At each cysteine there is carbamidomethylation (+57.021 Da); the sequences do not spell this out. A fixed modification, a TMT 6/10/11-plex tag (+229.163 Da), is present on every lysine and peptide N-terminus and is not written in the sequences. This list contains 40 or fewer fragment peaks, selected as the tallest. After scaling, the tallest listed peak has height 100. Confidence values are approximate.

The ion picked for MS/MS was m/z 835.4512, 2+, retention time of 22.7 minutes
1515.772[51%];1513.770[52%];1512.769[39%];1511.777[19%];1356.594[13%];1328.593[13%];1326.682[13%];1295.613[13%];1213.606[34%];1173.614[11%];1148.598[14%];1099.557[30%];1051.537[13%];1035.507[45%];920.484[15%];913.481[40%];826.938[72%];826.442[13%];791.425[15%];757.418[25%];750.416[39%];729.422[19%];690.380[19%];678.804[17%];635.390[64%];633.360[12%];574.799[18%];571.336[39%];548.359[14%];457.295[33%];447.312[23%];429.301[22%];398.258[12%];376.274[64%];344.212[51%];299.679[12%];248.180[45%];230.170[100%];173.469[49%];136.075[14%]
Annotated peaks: 136.075 is Y immonium, 230.170 is whole tag, 344.212 is b(1), 376.274 is y(1), 429.301 is a(2), 447.312 is y(2), 457.295 is b(2), 548.359 is y(3), 571.336 is b(3), 635.390 is y(4), 729.422 is a(4), 750.416 is y(5), 757.418 is b(4), 826.442 is precursor-H2O^2, 826.938 is precursor-NH3^2, 913.481 is y(6), 920.484 is b(5), 1035.507 is b(6), 1099.557 is y(7), 1213.606 is y(8), 1326.682 is y(9)
Best match: NINWYDSTAK
Confidence: very strong
Competing matches: nothing close
Modifications: only the fixed ones
Precursor error: +0.1 ppm
Matched intensity: 64%
Bonds covered: 9 of 9
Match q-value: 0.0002
Precursor neutral mass: 1668.888 Da

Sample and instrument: Species sampled: Thermochaetoides thermophila. Conditions of this sample: strain: CGMCC 3.17990; material: mycelium; medium: CCM medium; time: 3 days growth; temperature: 30, 50 and 55 °C mixed in one TMT set; fraction: 10. The digest was prepared with trypsin. Run on Q Exactive Plus, fragmented with HCD.